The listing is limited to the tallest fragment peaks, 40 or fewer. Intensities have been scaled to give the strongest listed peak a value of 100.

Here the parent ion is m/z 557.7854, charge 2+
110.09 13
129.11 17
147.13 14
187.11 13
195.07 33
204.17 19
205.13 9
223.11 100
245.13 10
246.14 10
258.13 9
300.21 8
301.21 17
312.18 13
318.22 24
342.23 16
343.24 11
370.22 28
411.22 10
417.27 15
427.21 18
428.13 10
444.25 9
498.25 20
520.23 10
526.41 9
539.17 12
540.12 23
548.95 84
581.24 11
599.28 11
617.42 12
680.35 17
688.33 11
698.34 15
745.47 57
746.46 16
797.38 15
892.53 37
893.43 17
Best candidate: (+27.99)-GHFGATVVNGK - probable
Mods: formylation on the N-terminus | Species: Ruminiclostridium cellulolyticum | Neutral mass: 1113.556 Da | Order not shown by the fragments: G1-H2
Ion assignments: {"147.13": "y(1)+", "204.17": "y(2)+", "318.22": "y(3)+", "417.27": "y(4)+", "617.42": "y(6)+", "688.33": "y(7)+", "745.47": "y(8)+", "892.53": "y(9)+", "223.11": "b(2)+", "370.22": "b(3)+", "427.21": "b(4)+", "498.25": "b(5)+", "599.28": "b(6)+", "698.34": "b(7)+", "797.38": "b(8)+", "129.11": "y(1)-H2O+", "187.11": "y(2)-NH3+", "301.21": "y(3)-NH3+", "581.24": "b(6)-H2O+", "680.35": "b(7)-H2O+", "195.07": "a(2)+", "342.23": "a(3)+", "300.21": "y(3)-H2O+ or b(6)++", "548.95": "precursor-H2O++", "110.09": "imm. H", "746.46": "y(8)+ isotope"}

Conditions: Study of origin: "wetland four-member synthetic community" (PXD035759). Recorded for this sample: organism: Ruminiclostridium cellulolyticum + Desulfovibrio vulgaris + Methanospirillum hungatei + Methanosaeta concilii; strain: H10 + Hildenborough + JF-1 + GP6; material: cells (quad-culture cell pellet); medium: modified VM medium with 10 g/L cellulose. Digestion: trypsin. Spectra were acquired by HCD fragmentation; the instrument was LTQ Orbitrap Elite. Fragment tolerance: 0.5 m/z.